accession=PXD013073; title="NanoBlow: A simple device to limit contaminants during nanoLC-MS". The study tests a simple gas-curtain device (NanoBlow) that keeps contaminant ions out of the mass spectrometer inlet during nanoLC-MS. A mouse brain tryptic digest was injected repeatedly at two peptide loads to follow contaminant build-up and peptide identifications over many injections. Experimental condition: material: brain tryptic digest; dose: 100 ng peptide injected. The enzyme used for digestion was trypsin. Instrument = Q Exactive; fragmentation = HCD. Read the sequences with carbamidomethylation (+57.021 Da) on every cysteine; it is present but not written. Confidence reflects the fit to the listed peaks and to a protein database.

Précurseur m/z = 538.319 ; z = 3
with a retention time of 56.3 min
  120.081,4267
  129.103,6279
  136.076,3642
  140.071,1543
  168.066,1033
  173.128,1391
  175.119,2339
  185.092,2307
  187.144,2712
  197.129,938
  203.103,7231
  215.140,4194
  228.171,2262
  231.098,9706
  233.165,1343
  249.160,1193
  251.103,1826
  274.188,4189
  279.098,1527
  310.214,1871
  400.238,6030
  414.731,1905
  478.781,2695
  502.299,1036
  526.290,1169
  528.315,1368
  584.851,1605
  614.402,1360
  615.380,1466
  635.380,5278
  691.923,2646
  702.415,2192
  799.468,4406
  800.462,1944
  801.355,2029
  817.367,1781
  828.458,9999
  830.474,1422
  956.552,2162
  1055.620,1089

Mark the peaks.
y1 at 175.119, y7 at 828.458, y7++ at 414.731, y8 at 956.552, y8++ at 478.781, y9 at 1055.620, y9++ at 528.315, y10++ at 584.851, y11++ at 635.380, y12++ at 691.923, b2 at 231.098, a2 at 203.103, internal-IT-CO at 187.144, internal-IT-H2O at 197.129, internal-IT at 215.140, internal-VK at 228.171

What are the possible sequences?
TEITIVKPQESVLR
Certainty: 99%

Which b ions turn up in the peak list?
b2.

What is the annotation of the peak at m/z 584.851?
The signal at m/z 584.851 is annotated y10++: the last 10 residues (IVKPQESVLR), charge 2+.

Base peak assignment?
The peak at m/z 828.458 is the ion y7, which here means the last 7 residues (PQESVLR), charge 1+.